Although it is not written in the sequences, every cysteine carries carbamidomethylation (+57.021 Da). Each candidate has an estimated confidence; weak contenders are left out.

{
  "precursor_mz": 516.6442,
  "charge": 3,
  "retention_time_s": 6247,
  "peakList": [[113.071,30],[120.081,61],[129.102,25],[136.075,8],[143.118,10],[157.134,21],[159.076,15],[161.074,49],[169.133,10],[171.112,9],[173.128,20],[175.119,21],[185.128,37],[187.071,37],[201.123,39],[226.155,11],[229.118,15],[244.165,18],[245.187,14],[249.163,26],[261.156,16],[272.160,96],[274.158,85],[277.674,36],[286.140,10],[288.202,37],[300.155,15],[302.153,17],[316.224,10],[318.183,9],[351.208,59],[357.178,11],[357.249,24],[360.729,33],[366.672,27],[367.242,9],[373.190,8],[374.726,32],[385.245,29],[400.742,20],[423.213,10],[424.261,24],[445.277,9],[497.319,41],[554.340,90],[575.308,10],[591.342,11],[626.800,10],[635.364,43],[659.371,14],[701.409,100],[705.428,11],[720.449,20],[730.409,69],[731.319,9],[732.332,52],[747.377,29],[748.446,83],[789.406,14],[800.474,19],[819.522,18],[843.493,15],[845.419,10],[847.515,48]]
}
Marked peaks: 120.081 = imm(F); 143.118 = int. GI-28; 171.112 = int. GI; 175.119 = y1; 226.155 = int. PK; 249.163 = y4^2; 277.674 = y5^2; 318.183 = b7^2; 351.208 = y6^2; 367.242 = b3; 374.726 = b8^2; 400.742 = y7^2; 424.261 = b9^2; 497.319 = y4; 554.340 = y5; 591.342 = y12^2; 635.364 = b7; 701.409 = y6; 720.449 = a8; 748.446 = b8; 800.474 = y7; 819.522 = a9; 847.515 = b9
ID: PLRPGGGIVFGPKPR
Conf.: near certain, 99%
Other contenders: -
Chemical formula: C72H118N22O16 | Monoisotopic mass: 1546.9096 Da | Precursor error: +0.7 ppm | Explained intensity: 44% | Backbone bonds with an ion: 7 of 14 | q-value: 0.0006 | Observed mass: 1546.911 Da | Stretches of unproven order: P1-R3, P4-G7, P12-P14

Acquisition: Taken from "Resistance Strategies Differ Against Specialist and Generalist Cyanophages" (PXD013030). Conditions of this sample: organism: Synechococcus; treatment: uninfected. Protein cleavage by trypsin. Recorded with HCD fragmentation (instrument: Q Exactive).